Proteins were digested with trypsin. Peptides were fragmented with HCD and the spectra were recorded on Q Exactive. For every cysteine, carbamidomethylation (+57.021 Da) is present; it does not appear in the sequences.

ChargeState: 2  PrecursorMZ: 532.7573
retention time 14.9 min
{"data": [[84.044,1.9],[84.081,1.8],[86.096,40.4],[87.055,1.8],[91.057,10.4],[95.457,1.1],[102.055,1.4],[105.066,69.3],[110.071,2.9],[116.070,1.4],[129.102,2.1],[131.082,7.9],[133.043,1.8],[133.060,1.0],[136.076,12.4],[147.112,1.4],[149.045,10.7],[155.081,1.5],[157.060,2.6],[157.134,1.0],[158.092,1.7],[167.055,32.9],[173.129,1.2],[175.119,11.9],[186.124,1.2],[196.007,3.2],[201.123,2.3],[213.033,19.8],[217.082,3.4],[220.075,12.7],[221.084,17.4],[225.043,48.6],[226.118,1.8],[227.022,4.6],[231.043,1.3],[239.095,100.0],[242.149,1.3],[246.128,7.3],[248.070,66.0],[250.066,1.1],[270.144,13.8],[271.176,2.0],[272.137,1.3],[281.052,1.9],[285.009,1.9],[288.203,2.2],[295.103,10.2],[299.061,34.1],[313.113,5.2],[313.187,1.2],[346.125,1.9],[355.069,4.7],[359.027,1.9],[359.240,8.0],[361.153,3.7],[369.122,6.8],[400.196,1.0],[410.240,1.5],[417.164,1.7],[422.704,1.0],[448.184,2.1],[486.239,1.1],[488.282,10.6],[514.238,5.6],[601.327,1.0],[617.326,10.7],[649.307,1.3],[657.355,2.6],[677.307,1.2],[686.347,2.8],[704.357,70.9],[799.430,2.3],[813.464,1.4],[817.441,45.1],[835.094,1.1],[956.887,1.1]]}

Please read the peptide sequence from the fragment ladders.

The neutral mass of the precursor (m/z 532.7573, 2+) is 1063.500 Da.

y ladder from the C-terminus, baseline water + proton = 19.018:
y1 175.119: +156.101 = R
y2 288.203: +113.084 = L/I
y3 359.240: +71.037 = A
y4 488.282: +129.042 = E
y5 617.326: +129.044 = E
y6 704.357: +87.031 = S
y7 817.441: +113.084 = L/I
How far from the last y ion to MH+? 247.07 = tentatively C(+57.02) + S, order unknown

The b-ion series, read from the N-terminus, with a start of 1.007 (one proton):
b2 248.070: +247.063 = tentatively C(+57.02) + S, order unknown
b3 361.153: +113.083 = L/I
b4 448.184: +87.031 = S

Putting the steps together: <gap 247.063>LSEEALR. This is not a full sequence. L is written for L/I.

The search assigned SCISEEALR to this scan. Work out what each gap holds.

SC[+57.0215] accounts for the 247.063 gap (calc. 247.063).
Calculated mass 1063.497 Da; observed 1063.500 Da.

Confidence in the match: 0.99
What each peak is:
84.04: imm E-H2O
86.10: imm L/I
102.06: imm E
133.04: imm C(cam)
158.09: y1-NH3
175.12: y1
220.08: a2
248.07: b2
271.18: y2-NH3
288.20: y2
346.13: int. SEE
359.24: y3
361.15: b3
417.16: int. SEEA
448.18: b4
488.28: y4
617.33: y5
686.35: y6-H2O
704.36: y6
799.43: y7-H2O
817.44: y7